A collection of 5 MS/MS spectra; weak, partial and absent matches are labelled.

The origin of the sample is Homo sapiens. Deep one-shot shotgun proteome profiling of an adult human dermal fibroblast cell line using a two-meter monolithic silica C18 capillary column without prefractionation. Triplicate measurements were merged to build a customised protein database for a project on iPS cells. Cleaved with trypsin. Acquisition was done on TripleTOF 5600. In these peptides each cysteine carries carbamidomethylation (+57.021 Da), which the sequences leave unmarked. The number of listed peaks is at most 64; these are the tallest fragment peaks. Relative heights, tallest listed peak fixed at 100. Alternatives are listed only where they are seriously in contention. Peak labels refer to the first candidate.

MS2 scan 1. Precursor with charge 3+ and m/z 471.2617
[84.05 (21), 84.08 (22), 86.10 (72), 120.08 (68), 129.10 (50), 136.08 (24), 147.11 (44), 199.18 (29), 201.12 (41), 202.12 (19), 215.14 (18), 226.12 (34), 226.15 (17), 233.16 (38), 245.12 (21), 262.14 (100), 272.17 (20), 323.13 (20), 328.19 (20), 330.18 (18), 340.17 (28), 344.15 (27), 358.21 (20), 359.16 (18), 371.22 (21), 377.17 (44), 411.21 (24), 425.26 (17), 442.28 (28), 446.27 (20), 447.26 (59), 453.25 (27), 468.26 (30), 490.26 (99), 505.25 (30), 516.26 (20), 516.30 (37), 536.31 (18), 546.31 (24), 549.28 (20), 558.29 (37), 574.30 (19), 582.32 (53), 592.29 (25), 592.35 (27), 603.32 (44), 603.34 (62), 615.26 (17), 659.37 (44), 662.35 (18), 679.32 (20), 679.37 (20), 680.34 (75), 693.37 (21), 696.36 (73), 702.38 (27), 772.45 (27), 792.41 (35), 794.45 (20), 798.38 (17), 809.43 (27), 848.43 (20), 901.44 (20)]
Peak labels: 147.11 = y1 | 262.14 = y2 | 377.17 = y3 | 490.26 = y4 | 603.34 = y5 | 582.32 = b5 | 696.36 = b6 | 359.16 = y3-H2O | 340.17 = b6-NH3++ | 792.41 = b7-NH3 | 201.12 = a2 | 344.15 = IDD internal | 453.25 = PQNL internal | 468.26 = KPQN internal | 86.10 = L/I immonium
Peptide matches: {"DLKPQNLLIDDK": "98%"}
Modifications: none; Calculated monoisotopic mass: 1410.7718 Da; Species: Homo sapiens; Observed mass: 1410.763 Da

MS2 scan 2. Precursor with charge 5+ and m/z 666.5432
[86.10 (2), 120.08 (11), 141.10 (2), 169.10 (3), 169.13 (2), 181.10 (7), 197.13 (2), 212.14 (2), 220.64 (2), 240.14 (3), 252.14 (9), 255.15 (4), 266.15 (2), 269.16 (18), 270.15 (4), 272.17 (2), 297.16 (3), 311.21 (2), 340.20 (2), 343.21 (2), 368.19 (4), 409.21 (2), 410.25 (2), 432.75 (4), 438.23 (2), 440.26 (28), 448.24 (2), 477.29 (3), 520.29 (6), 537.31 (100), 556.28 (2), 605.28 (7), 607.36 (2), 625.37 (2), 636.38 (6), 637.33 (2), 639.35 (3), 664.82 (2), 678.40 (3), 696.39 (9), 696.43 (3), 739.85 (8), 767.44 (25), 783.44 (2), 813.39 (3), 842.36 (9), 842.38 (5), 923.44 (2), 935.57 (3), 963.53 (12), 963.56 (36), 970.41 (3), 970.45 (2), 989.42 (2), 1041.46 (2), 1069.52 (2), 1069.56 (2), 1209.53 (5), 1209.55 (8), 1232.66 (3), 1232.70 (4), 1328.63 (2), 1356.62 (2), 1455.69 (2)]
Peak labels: 272.17 = y2 | 343.21 = y3 | 440.26 = y4 | 220.64 = y4++ | 537.31 = y5 | 269.16 = y5++ | 636.38 = y6 | 696.39 = y20+++ | 255.15 = y2-NH3 | 520.29 = y5-NH3 | 1232.66 = b23-H2O++ | 169.10 = PA internal | 169.13 = PV-CO internal | 197.13 = PV internal | 86.10 = L/I immonium
Peptide matches: {"AHQAHAVVAEEVAALTGELERLWGGPVPPAPR": "60%", "none of these": "40%"}
Observed mass: 3327.680 Da

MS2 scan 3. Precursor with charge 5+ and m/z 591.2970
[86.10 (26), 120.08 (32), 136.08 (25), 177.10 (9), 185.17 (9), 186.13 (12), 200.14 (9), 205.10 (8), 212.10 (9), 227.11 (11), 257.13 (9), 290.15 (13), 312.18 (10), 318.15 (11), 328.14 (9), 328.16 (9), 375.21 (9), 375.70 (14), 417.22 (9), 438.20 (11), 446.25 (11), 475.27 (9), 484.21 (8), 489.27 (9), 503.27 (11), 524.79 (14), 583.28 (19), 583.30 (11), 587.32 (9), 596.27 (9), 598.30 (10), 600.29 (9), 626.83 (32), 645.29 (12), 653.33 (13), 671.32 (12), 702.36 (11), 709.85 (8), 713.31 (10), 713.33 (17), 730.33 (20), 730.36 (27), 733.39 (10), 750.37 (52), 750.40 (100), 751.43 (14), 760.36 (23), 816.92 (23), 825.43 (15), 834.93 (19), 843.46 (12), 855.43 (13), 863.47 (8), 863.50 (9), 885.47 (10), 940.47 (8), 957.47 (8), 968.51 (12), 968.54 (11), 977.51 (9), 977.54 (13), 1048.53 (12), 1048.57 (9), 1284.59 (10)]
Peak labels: 312.18 = y2 | 750.40 = y6 | 375.70 = y6++ | 863.47 = y7 | 977.54 = y8 | 489.27 = y8++ | 1048.57 = y9 | 524.79 = y9++ | 626.83 = y11++ | 834.93 = y15++ | 885.47 = y16++ | 257.13 = b2 | 583.28 = b5 | 730.36 = b6 | 843.46 = b7 | 957.47 = b8 | 733.39 = y6-NH3 | 438.20 = b4-NH3 | 713.33 = b6-NH3 | 825.43 = b7-H2O | 940.47 = b8-NH3 | 702.36 = a6 | 177.10 = GF-CO internal | 205.10 = GF internal | 212.10 = NP internal | 227.11 = PE internal | 318.15 = PGY internal | 417.22 = PGYV internal | 503.27 = QFIN internal | 587.32 = PTQFI internal | 645.29 = PETPGY internal | 86.10 = L/I immonium | 120.08 = F immonium | 136.08 = Y immonium
Peptide matches: {"QQPTQFINPETPGYVGFANLPNQVHR": "90%"}
Modifications: none; Calculated monoisotopic mass: 2951.4678 Da; Species: Homo sapiens; Observed mass: 2951.449 Da

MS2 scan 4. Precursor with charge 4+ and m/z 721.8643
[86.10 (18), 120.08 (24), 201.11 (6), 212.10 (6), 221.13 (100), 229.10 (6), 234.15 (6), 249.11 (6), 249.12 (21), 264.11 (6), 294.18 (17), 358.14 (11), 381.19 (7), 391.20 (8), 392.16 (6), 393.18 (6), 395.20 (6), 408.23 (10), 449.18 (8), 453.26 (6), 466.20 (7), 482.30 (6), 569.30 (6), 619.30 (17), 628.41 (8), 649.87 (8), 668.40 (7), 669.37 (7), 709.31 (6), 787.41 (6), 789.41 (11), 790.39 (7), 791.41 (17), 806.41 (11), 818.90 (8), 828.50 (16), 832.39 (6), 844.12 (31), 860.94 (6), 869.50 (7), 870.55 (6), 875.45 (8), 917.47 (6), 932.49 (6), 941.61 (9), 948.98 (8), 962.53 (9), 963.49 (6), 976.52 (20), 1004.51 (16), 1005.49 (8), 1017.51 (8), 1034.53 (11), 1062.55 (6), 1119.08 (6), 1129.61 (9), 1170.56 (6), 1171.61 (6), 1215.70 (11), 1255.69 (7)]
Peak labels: -
Peptide matches: no reliable match
Observed mass: 2883.428 Da

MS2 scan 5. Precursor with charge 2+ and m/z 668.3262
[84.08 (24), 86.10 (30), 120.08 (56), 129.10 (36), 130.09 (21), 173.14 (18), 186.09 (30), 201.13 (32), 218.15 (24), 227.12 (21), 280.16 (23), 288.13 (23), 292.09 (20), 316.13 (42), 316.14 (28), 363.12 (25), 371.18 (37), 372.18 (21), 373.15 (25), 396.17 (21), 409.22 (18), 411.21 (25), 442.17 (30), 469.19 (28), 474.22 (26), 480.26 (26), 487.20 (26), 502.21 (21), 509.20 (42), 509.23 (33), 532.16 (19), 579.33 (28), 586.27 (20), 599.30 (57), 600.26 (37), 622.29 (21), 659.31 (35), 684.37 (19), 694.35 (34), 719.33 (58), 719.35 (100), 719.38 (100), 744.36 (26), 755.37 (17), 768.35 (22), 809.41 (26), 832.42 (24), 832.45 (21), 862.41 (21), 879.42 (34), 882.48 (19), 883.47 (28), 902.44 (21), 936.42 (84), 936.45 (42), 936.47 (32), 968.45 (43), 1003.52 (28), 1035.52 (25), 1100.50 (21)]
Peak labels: 218.15 = y2 | 509.23 = y4 | 832.45 = y7 | 1003.52 = y9 | 186.09 = b2 | 129.10 = y1-H2O | 201.13 = y2-NH3 | 316.13 = b3-NH3 | 373.15 = b4-NH3 | 487.20 = b5-NH3 | 599.30 = b6-H2O | 1100.50 = b10-H2O | 363.12 = CMA internal | 371.18 = PIC internal | 84.08 = K-NH3 immonium | 86.10 = L/I immonium | 120.08 = F immonium
Peptide matches: {"QGFGNLPICMAK": "90%"}
Modifications: only the fixed ones; Calculated monoisotopic mass: 1334.6475 Da; Observed mass: 1334.638 Da